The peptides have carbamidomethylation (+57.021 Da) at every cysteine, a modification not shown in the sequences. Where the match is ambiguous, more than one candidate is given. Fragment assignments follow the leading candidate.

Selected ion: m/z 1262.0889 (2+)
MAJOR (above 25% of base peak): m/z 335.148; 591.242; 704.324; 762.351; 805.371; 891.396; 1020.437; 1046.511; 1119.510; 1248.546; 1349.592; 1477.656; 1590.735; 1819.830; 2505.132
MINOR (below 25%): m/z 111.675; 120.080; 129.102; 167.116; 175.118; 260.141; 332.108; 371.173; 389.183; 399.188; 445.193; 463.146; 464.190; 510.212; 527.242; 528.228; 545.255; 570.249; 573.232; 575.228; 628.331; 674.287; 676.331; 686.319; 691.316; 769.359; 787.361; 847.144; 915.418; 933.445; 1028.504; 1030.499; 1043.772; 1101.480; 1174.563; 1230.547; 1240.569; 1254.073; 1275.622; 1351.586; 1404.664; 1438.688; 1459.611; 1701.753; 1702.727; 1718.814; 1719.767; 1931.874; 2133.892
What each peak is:
175.118,y1
260.141,b2
332.108,internal ESD
335.148,y2
371.173,b3-H2O
389.183,b3
445.193,internal ESDL
463.146,internal MESD
464.190,y3
573.232,b5-H2O
575.228,y4-NH3
591.242,b5
674.287,y5-NH3
676.331,a6
686.319,b6-H2O
691.316,y5
704.324,b6
762.351,y6
787.361,b7-H2O
805.371,b7
891.396,y7
915.418,b8-H2O
1020.437,y8
1028.504,b9-H2O
1030.499,b18++
1046.511,b9
1119.510,y9
1174.563,b10
1230.547,y10-H2O
1248.546,y10
1275.622,b11
1349.592,y11
1404.664,b12
1477.656,y12
1590.735,y13
1701.753,y14-NH3
1819.830,y15
Top hit: KMESDLTQLQTEVEEAVQECR
Est. probability: 99%
Elemental formula: C102H171N29O41S2; Explained intensity: 71%; Bond coverage: 17 of 20; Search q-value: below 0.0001

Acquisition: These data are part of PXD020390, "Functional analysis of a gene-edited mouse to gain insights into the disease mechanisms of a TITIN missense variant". The analysed material came from Mus musculus. Recorded for this sample: material: heart. Enzymatic digestion was performed using trypsin. MS used: Q Exactive.